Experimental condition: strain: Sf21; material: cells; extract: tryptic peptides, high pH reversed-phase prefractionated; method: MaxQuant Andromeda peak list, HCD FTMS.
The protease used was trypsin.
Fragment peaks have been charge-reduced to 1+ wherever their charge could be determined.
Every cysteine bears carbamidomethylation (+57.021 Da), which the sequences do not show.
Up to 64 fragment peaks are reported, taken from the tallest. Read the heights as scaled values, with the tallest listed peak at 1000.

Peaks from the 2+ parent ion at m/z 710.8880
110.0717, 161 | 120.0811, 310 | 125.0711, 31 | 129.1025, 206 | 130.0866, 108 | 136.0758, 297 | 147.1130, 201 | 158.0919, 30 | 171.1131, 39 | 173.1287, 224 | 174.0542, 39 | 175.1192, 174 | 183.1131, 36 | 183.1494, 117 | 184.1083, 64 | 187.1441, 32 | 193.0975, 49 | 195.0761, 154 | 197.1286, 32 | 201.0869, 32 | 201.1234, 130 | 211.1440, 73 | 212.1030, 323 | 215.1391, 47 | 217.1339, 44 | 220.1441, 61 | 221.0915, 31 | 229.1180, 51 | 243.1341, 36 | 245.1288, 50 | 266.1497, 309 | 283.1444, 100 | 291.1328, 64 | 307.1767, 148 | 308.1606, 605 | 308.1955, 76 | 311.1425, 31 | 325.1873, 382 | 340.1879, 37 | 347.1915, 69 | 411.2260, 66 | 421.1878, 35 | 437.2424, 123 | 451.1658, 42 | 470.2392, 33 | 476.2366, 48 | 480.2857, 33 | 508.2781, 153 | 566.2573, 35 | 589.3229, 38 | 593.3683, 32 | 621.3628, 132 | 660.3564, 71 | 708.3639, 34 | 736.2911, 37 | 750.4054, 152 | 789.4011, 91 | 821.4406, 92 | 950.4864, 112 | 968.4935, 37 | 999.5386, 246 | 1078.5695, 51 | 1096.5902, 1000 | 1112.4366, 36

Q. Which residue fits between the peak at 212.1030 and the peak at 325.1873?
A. The two peaks differ by 113.0843; this matches leucine or isoleucine (L/I), residue mass 113.0841.

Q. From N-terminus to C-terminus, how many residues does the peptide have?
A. Length: 13 residues.

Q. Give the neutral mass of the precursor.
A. Neutral mass: 1419.761 Da; formula: (m/z − 1.00728) × 2.

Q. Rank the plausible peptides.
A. NPLPPIEAIEAEK 99%

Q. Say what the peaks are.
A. 129.1025 = y1-H2O, 130.0866 = y1-NH3, 147.1130 = y1, 183.1494 = int(PL-CO), 184.1083 = a2, 195.0761 = b2-NH3, 201.0869 = int(EA), 211.1440 = int(PL), 212.1030 = b2, 215.1391 = int(IE-CO), 243.1341 = int(IE), 307.1767 = b3-H2O, 308.1606 = b3-NH3, 308.1955 = int(PLP), 325.1873 = b3, 340.1879 = int(PIE), 347.1915 = y3, 411.2260 = int(PIEA), 437.2424 = int(PPIE), 476.2366 = y4, 508.2781 = int(PPIEA), 589.3229 = y5, 621.3628 = int(PPIEAI), 660.3564 = y6, 789.4011 = y7, 999.5386 = y9, 1078.5695 = y10-H2O, 1096.5902 = y10

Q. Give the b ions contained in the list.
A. b2 and b3.